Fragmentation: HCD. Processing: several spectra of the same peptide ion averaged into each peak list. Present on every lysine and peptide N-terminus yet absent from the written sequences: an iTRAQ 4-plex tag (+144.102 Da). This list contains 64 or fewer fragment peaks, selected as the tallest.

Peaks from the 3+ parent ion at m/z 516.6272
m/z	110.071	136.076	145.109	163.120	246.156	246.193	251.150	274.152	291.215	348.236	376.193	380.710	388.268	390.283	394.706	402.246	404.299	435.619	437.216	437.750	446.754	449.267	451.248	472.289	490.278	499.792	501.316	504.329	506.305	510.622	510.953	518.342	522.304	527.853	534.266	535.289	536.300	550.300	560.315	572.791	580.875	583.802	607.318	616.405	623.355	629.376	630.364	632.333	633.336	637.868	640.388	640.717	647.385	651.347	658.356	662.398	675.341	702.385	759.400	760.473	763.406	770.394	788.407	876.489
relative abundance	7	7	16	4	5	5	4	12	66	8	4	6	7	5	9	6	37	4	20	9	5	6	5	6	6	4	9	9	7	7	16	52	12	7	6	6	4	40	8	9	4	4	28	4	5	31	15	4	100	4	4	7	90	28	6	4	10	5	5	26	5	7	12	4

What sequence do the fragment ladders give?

The neutral mass of the precursor (m/z 516.6272, 3+) is 1546.860 Da.

y series from the C-terminal end, starting value H2O + H+ (19.018):
y1 291.215: +272.197 = K(+144.10)
y2 404.299: +113.084 = L/I
y3 518.342: +114.043 = N
y4 647.385: +129.043 = E
y5 760.473: +113.088 = L/I
Last y ion to MH+: 787.39 = a stretch that the mass alone does not identify

b ions read from the N-terminal end; the starting point is a proton (1.007):
b1 274.152: +273.145 = E with the terminal +144.10
b2 437.216: +163.064 = Y
b3 550.300: +113.084 = L/I
b4 651.347: +101.047 = T
b5 788.407: +137.060 = H

Answer: the peptide is EYLTHIENLK, with calculated mass 1546.860 Da. Note that the steps do not separate L from I.

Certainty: confident, 99%
Marked peaks: 110.071 (Imm-H); 136.076 (Imm-Y); 145.109 (cleaved tag); 246.156 (a1); 251.150 (int. HI); 274.152 (b1); 291.215 (y1); 394.706 (b5^2); 404.299 (y2); 437.216 (b2); 449.267 (y6^2); 451.248 (b6^2); 499.792 (y7^2); 501.316 (y3-NH3); 510.622 (parent-H2O^3); 510.953 (parent-NH3^3); 518.342 (y3); 522.304 (a3); 550.300 (b3); 572.791 (b8^2); 623.355 (a4); 629.376 (y4-H2O); 630.364 (y4-NH3); 633.336 (b4-H2O); 637.868 (y9^2); 647.385 (y4); 651.347 (b4); 760.473 (y5); 770.394 (b5-H2O); 788.407 (b5)